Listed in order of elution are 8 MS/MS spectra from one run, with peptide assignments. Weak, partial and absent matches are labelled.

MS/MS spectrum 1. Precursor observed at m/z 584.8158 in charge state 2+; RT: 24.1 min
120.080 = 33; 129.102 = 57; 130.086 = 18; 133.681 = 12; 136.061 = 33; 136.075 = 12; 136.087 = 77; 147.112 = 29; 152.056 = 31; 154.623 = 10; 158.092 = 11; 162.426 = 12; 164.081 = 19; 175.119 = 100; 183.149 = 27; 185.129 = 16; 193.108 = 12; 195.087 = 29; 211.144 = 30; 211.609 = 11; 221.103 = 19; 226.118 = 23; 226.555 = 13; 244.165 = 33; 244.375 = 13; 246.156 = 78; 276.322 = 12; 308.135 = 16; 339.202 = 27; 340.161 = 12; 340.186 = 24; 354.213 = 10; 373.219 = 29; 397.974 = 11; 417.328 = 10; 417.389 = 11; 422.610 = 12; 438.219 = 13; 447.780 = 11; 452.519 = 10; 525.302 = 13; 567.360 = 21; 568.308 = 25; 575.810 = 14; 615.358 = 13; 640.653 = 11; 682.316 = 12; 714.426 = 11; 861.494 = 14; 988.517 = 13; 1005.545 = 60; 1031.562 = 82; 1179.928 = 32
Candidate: [+26.0157]-HGSFVNKPTR
Certainty: 90%
Other possibilities: none close
PTMs: an acetaldehyde adduct on the N-terminus | Cleavages seen: 7 of 9 | Protein: SHC-transforming protein 1 (SHC1, P29353)
Assigned peaks:
175.12: y1
373.22: y3
615.36: y5
714.43: y6
861.49: y7
1005.55: y9
164.08: b1
221.10: b2
308.14: b3
158.09: y1-NH3
988.52: y9-NH3
136.09: a1
193.11: a2
575.81: precursor-H2O 2+
120.08: F immonium

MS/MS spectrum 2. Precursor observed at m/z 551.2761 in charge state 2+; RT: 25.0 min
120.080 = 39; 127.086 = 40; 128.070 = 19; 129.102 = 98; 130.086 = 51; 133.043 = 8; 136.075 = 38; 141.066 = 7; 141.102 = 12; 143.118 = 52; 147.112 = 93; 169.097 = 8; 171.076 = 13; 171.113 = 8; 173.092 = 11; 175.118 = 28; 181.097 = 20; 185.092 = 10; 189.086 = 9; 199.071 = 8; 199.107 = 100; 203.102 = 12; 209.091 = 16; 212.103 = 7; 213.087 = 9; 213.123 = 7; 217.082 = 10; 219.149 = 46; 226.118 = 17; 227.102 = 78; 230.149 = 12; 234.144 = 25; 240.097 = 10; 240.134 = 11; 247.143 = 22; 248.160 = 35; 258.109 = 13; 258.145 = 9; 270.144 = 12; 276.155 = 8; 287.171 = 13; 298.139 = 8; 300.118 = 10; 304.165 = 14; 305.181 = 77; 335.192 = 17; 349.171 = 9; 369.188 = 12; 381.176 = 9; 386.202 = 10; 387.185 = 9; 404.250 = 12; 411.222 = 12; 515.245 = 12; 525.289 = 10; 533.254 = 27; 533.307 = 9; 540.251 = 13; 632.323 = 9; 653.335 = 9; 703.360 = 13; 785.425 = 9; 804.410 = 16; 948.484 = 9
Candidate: [+26.0157]-EAATAVEQEK
Certainty: 75%
Other possibilities: none of these (25%)
Assigned peaks:
147.11: y1
276.16: y2
533.25: y4
632.32: y5
703.36: y6
804.41: y7
227.10: b2
298.14: b3
129.10: y1-H2O
130.09: y1-NH3
258.15: y2-H2O
386.20: y3-H2O
387.19: y3-NH3
515.25: y4-H2O
209.09: b2-H2O
381.18: b4-H2O
128.07: a1
199.11: a2
270.14: a3

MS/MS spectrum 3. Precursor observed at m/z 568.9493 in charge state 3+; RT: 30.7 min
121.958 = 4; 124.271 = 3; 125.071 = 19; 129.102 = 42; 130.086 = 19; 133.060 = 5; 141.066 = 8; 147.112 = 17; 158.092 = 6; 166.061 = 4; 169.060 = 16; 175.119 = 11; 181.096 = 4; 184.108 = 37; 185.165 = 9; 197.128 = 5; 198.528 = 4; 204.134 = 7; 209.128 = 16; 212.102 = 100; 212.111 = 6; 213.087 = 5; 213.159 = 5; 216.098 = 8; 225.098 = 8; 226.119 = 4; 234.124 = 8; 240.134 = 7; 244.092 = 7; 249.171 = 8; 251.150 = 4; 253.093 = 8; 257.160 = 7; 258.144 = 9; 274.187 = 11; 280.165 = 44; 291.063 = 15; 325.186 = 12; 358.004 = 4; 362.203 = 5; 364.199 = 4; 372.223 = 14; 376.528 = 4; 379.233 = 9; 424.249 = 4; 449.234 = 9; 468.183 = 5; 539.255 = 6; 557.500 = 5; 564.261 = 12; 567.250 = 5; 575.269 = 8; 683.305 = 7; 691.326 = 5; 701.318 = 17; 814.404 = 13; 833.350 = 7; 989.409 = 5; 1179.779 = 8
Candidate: [+26.0157]-ANIVDQSHLHDSSQK
Certainty: 85%
Other possibilities: none of these (15%)
PTMs: an acetaldehyde adduct on the N-terminus | Cleavages seen: 8 of 14 | Protein: Phosphoinositide 3-kinase regulatory subunit 4 (PIK3R4, Q99570)
Assigned peaks:
147.11: y1
362.20: y3
449.23: y4
564.26: y5
701.32: y6
814.40: y7
212.10: b2
325.19: b3
129.10: y1-H2O
130.09: y1-NH3
257.16: y2-H2O
258.14: y2-NH3
683.31: y6-H2O
575.27: y10-NH3 2+
184.11: a2
185.17: internal IV-CO
213.16: internal IV
216.10: internal QS
225.10: internal SH
244.09: internal DQ
251.15: internal HL
253.09: internal HD
468.18: internal DQSH

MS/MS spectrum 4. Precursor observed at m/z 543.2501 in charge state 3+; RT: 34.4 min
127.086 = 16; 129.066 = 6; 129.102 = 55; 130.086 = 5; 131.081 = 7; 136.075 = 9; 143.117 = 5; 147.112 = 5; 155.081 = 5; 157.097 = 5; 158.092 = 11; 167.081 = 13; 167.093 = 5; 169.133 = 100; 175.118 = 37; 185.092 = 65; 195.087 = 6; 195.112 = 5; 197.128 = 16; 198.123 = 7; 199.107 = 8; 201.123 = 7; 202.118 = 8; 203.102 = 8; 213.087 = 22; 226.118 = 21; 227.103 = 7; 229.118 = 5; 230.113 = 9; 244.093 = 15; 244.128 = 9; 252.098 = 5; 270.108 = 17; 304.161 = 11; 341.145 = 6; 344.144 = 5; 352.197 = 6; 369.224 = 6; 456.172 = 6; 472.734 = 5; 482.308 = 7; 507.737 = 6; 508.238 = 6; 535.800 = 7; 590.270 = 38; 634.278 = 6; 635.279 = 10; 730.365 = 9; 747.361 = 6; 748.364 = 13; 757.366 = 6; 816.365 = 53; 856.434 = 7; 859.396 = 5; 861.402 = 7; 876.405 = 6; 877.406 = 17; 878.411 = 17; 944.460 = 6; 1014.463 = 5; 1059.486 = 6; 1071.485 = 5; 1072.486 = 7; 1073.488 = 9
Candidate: [+26.0157]-DAGADLDKPEPTC[+57.0215]GR
Certainty: 85%
Other possibilities: none of these (15%)
PTMs: an acetaldehyde adduct on the N-terminus and carbamidomethylation on C13 | Cleavages seen: 9 of 14 | Protein: NF-kappa-B inhibitor beta (NFKBIB, Q15653)
Assigned peaks:
175.12: y1
590.27: y5
816.37: y7
944.46: y8
472.73: y8 2+
1059.49: y9
213.09: b2
270.11: b3
341.15: b4
456.17: b5
158.09: y1-NH3
252.10: b3-H2O
185.09: a2
244.09: internal GAD
344.14: internal DLD

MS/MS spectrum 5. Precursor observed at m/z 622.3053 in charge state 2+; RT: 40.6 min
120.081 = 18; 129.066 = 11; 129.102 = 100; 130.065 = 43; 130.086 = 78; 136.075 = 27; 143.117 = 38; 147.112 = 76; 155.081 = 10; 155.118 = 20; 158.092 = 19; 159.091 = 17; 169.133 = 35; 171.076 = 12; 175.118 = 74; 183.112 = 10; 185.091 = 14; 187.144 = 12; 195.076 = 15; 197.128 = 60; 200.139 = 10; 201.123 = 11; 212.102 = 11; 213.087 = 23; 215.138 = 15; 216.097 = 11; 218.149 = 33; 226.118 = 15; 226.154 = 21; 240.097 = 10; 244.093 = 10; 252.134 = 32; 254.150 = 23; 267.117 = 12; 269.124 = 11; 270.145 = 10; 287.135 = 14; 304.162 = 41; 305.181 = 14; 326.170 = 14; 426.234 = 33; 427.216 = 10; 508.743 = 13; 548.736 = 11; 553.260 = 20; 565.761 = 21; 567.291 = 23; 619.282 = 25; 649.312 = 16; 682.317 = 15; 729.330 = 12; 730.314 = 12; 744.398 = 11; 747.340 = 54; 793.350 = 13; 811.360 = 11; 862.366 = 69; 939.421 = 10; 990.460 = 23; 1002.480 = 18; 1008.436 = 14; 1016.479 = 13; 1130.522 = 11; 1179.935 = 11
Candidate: none found

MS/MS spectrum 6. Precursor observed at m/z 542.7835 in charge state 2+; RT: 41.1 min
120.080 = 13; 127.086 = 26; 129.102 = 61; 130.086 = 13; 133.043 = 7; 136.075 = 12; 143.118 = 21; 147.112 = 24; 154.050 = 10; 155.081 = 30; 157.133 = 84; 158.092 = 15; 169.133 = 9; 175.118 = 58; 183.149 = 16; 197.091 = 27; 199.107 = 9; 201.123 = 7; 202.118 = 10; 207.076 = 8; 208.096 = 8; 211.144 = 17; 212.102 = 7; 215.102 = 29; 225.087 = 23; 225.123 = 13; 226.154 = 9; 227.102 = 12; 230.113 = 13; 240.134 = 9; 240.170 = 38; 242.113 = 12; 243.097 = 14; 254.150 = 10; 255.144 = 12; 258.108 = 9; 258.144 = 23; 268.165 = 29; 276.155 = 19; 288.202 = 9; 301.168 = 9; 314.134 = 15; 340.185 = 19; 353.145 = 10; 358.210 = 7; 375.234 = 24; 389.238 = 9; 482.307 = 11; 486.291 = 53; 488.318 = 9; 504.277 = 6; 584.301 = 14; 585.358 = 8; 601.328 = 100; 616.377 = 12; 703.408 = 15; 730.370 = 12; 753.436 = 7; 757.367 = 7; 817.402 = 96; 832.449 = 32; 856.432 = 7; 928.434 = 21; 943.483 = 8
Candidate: [+26.0157]-LQSEPESIR
Certainty: 90%
Other possibilities: none close
PTMs: an acetaldehyde adduct on the N-terminus | Cleavages seen: 7 of 8 | Protein: Clathrin light chain A (CLTA, P09496)
Assigned peaks:
175.12: y1
288.20: y2
375.23: y3
504.28: y4
601.33: y5
301.17: y5 2+
730.37: y6
817.40: y7
268.17: b2
158.09: y1-NH3
358.21: y3-NH3
584.30: y5-NH3
928.43: y8-NH3
240.17: a2
314.13: internal SEP

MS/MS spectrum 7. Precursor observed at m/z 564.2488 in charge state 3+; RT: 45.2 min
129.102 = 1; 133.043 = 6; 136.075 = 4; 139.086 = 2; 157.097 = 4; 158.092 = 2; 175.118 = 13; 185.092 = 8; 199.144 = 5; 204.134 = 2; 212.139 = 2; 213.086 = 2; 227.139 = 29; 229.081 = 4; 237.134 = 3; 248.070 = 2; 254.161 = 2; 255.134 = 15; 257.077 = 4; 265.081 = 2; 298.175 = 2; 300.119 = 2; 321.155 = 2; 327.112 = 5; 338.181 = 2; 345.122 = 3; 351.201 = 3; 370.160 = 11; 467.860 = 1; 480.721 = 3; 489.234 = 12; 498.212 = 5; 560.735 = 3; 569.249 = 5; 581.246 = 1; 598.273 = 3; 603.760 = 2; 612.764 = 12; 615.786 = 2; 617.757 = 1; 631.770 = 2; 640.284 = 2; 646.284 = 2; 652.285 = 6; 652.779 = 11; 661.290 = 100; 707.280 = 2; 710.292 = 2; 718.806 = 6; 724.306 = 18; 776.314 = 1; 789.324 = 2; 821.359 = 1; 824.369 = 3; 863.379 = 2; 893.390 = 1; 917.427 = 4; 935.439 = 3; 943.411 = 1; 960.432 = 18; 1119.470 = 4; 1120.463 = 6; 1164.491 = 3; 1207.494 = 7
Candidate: [+26.0157]-LDDPSC[+57.0215]PRPEC[+57.0215]YR
Certainty: 85%
Other possibilities: none of these (15%)
PTMs: an acetaldehyde adduct on the N-terminus, carbamidomethylation on C6 and carbamidomethylation on C11 | Cleavages seen: 10 of 12
Assigned peaks:
175.12: y1
338.18: y2
498.21: y3
724.31: y5
489.23: y7 2+
569.25: y8 2+
612.76: y9 2+
661.29: y10 2+
718.81: y11 2+
776.31: y12 2+
255.13: b2
370.16: b3
158.09: y1-NH3
321.16: y2-NH3
707.28: y5-NH3
863.38: y6-NH3
960.43: y7-NH3
480.72: y7-NH3 2+
1119.47: y8-H2O
1120.46: y8-NH3
560.74: y8-NH3 2+
1207.49: y9-NH3
603.76: y9-H2O 2+
652.29: y10-H2O 2+
652.78: y10-NH3 2+
710.29: y11-NH3 2+
227.14: a2
157.10: internal PS-CO
185.09: internal PS
213.09: internal DP
248.07: internal SC[+57.0215]
254.16: internal PR
300.12: internal DPS
327.11: internal PSC[+57.0215]-H2O
345.12: internal PSC[+57.0215]
598.27: internal PSC[+57.0215]PR
640.28: internal PRPEC[+57.0215]
133.04: C(cam) immonium
136.08: Y immonium

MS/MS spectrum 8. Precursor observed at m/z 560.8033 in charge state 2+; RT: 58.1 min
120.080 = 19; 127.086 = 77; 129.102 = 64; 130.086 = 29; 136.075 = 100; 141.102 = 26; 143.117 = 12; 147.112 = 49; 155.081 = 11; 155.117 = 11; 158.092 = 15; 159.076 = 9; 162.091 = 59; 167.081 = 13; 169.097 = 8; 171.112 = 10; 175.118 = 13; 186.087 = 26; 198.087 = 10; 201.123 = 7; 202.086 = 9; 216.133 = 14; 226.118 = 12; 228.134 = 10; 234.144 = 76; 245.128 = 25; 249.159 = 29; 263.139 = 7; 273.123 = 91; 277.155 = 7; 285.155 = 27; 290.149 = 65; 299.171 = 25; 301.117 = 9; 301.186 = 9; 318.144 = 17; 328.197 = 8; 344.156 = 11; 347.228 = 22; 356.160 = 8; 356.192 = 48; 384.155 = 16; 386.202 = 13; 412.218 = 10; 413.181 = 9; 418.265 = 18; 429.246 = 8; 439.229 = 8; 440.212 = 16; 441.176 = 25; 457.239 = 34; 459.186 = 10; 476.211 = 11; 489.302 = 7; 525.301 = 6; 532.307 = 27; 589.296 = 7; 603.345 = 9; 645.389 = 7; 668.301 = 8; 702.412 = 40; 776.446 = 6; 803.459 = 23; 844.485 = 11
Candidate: [+26.0157]-QYTGINAISK
Certainty: 90%
Other possibilities: none close
PTMs: an acetaldehyde adduct on the N-terminus | Cleavages seen: 9 of 9 | Protein: Actin-related protein 3 (ACTR3, P61158)
Assigned peaks:
147.11: y1
234.14: y2
347.23: y3
418.27: y4
532.31: y5
645.39: y6
702.41: y7
803.46: y8
155.08: b1
318.14: b2
476.21: b4
589.30: b5
129.10: y1-H2O
130.09: y1-NH3
216.13: y2-H2O
301.12: b2-NH3
459.19: b4-NH3
127.09: a1
290.15: a2
143.12: internal GI-CO
158.09: internal NA-CO
159.08: internal TG
171.11: internal GI
186.09: internal NA
201.12: internal IS
228.13: internal IN
285.16: internal GIN
299.17: internal INA
356.19: internal GINA
386.20: internal TGIN
136.08: Y immonium

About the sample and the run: Sample organism: Homo sapiens. The sample: strain: OCI-AML5; material: cells. Digested with trypsin. Mass spectrometer Q Exactive HF, fragmentation HCD.